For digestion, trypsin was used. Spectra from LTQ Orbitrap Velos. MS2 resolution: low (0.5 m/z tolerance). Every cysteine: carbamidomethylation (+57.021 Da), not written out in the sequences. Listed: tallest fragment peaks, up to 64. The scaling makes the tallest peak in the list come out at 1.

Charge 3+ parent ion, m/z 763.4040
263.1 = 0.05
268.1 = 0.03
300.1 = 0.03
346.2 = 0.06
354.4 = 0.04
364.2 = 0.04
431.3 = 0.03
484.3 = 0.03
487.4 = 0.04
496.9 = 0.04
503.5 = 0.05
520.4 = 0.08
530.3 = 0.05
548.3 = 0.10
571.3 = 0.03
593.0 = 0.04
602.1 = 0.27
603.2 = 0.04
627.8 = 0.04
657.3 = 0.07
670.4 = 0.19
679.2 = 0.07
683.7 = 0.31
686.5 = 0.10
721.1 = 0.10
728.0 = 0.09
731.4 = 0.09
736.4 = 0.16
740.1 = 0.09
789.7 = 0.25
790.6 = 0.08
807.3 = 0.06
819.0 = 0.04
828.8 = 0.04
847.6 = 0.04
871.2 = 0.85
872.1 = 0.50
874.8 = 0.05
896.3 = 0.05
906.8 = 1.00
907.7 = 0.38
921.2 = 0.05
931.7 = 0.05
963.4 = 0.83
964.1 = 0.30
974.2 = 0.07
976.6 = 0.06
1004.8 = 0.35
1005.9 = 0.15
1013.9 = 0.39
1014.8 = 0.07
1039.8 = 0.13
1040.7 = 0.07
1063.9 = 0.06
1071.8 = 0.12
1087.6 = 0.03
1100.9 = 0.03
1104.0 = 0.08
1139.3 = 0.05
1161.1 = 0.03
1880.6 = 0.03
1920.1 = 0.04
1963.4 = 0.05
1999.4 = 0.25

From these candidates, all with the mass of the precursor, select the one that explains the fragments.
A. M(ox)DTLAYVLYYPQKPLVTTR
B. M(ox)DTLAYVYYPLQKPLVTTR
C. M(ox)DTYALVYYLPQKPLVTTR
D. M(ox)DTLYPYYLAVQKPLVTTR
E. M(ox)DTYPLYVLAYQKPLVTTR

M(ox)DTLAYVLYYPQKPLVTTR, candidate A. Number of matched b and y ions: 14 for A, 10 for B, 10 for C, 7 for D and 6 for E.

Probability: 99%
Peak annotations: y6 = 686.5; y9 = 1039.8; y9++ = 520.4; y10++ = 602.1; y11++ = 683.7; y12++ = 740.1; y13++ = 789.7; y14++ = 871.2; y15++ = 906.8; y16++ = 963.4; y17++ = 1013.9; b2 = 263.1; b3 = 364.2; b5 = 548.3; y10-H2O++ = 593.0; y17-H2O++ = 1004.8; y17-H2O+++ = 670.4; b3-H2O = 346.2; b5-H2O = 530.3; y9 13C = 1040.7